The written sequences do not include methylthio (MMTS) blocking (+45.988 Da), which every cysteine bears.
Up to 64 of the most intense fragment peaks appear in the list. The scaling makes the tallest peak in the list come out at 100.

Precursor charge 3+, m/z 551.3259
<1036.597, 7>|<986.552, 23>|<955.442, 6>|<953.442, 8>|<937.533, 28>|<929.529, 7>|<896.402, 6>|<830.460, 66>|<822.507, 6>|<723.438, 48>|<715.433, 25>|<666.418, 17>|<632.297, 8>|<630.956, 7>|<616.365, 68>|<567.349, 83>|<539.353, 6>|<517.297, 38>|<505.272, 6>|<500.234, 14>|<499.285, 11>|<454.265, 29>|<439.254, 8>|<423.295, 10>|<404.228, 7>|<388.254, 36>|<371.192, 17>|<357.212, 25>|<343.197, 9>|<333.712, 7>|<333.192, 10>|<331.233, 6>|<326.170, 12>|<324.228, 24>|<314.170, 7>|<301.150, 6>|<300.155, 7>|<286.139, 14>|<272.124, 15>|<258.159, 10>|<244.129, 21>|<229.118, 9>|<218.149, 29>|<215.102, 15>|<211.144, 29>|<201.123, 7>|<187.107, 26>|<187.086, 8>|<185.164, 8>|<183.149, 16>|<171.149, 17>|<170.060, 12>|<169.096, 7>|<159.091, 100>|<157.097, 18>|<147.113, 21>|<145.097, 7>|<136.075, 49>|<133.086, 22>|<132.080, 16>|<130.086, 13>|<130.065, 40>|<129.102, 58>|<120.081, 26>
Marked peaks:
567.349 → b5
616.365 → y6
830.460 → y8
129.102 → y1-H2O
723.438 → b7
517.297 → y5
388.254 → y4
454.265 → b4
218.149 → y2
211.144 → int PI
937.533 → b9
187.107 → int VD-CO
715.433 → y7
324.228 → int PII
986.552 → y10
244.129 → b2
147.113 → y1
157.097 → int VG
666.418 → b6
371.192 → int VGVD
183.149 → int PI-CO
272.124 → int GVD
215.102 → int VD
286.139 → int VEG
130.086 → y1-NH3
326.170 → int DPI
499.285 → y5-H2O
423.295 → int PIIV
229.118 → int VE
439.254 → int DPII
201.123 → y2-NH3
929.529 → y9
1036.597 → b10
314.170 → int VDV
300.155 → int EGI
333.712 → b6^2+
822.507 → b8
331.233 → y3
539.353 → a5
Sequences that fit:
  KDPIIVGVDVVEGIAK, very strong
Modifications: none
Chemical formula: C75H130N18O23
Calculated mass: 1650.9556 Da
Precursor neutral mass: 1650.956 Da
Residues whose order the peaks leave open: K1-D2, P3-I4

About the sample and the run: The sample was obtained from Marchantia polymorpha. Digestion enzyme: trypsin. Fragment spectra were generated by HCD and measured on Orbitrap Exploris 480.